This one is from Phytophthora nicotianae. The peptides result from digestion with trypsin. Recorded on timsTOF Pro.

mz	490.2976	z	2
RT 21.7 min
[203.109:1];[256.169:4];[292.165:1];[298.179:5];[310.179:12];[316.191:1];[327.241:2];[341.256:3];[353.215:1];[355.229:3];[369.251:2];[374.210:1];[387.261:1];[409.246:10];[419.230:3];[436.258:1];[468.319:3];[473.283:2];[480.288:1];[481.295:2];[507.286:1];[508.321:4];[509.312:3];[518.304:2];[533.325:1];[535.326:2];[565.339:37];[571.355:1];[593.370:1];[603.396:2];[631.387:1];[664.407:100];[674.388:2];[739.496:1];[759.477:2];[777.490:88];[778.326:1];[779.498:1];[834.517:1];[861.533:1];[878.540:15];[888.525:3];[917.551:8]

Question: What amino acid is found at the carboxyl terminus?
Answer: Lysine, written K.

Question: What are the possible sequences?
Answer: TTIVGVVYK (confident, 99%)

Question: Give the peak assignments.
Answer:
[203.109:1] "none";[256.169:4] "int. VGV";[292.165:1] "none";[298.179:5] "b3-H2O";[310.179:12] "y2";[316.191:1] "b3";[327.241:2] "none";[341.256:3] "none";[353.215:1] "none";[355.229:3] "none";[369.251:2] "int. IVGV";[374.210:1] "none";[387.261:1] "none";[409.246:10] "y3";[419.230:3] "int. GVVY";[436.258:1] "none";[468.319:3] "none";[473.283:2] "none";[480.288:1] "none";[481.295:2] "parent-H2O++";[507.286:1] "none";[508.321:4] "y4";[509.312:3] "none";[518.304:2] "none";[533.325:1] "none";[535.326:2] "none";[565.339:37] "y5";[571.355:1] "b6";[593.370:1] "none";[603.396:2] "none";[631.387:1] "none";[664.407:100] "y6";[674.388:2] "none";[739.496:1] "none";[759.477:2] "none";[777.490:88] "y7";[778.326:1] "none";[779.498:1] "none";[834.517:1] "none";[861.533:1] "none";[878.540:15] "y8";[888.525:3] "none";[917.551:8] "none"

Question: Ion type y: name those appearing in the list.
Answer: y2, y3, y4, y5, y6, y7 and y8.